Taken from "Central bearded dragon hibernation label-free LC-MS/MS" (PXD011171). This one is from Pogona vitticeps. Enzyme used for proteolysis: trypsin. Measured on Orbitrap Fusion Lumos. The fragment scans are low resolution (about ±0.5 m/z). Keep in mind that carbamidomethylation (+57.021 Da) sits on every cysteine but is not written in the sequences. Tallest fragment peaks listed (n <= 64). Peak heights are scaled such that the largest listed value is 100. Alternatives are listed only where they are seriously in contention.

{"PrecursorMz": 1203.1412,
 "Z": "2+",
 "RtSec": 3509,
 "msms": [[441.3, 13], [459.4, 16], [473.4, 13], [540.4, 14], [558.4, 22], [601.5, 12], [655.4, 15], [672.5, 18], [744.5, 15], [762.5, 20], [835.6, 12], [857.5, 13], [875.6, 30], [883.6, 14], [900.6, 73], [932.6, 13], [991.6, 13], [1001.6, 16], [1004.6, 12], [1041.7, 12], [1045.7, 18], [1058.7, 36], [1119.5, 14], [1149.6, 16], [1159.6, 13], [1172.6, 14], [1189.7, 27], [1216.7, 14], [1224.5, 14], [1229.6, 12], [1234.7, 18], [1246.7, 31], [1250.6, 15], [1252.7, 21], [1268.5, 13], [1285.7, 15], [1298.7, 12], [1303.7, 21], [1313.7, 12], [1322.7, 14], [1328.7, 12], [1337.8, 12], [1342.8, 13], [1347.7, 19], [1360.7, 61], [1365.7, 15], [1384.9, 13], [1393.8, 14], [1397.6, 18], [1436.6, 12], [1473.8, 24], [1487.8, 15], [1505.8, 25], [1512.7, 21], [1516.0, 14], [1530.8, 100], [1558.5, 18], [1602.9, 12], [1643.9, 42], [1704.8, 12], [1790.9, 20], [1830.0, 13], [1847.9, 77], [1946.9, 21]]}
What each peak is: 473.4 [y4] | 601.5 [y5] | 672.5 [y6] | 900.6 [y8] | 1001.6 [y9] | 1058.7 [y10] | 1189.7 [y11] | 1303.7 [y12] | 1360.7 [y13] | 1473.8 [y14] | 1530.8 [y15] | 1643.9 [y16] | 1790.9 [y17] | 1847.9 [y18] | 1946.9 [y19] | 459.4 [b5] | 558.4 [b6] | 762.5 [b8] | 875.6 [b9] | 932.6 [b10] | 1045.7 [b11] | 1216.7 [b13] | 1347.7 [b14] | 1505.8 [b16] | 1602.9 [b17] | 655.4 [y6-NH3] | 883.6 [y8-NH3] | 1041.7 [y10-NH3] | 1172.6 [y11-NH3] | 1285.7 [y12-H2O] | 1830.0 [y18-H2O] | 441.3 [b5-H2O] | 540.4 [b6-H2O] | 744.5 [b8-H2O] | 857.5 [b9-H2O] | 1487.8 [b16-H2O]
Match: ASKTAVGFIGLGNMGTPMAQNLVK, 99%
Mods: none
Share of listed intensity explained: 68%
Bond coverage: 16 of 23
Protein's organism: Pogona vitticeps
Observed mass: 2404.268 Da
Termini: one end was not made by the enzyme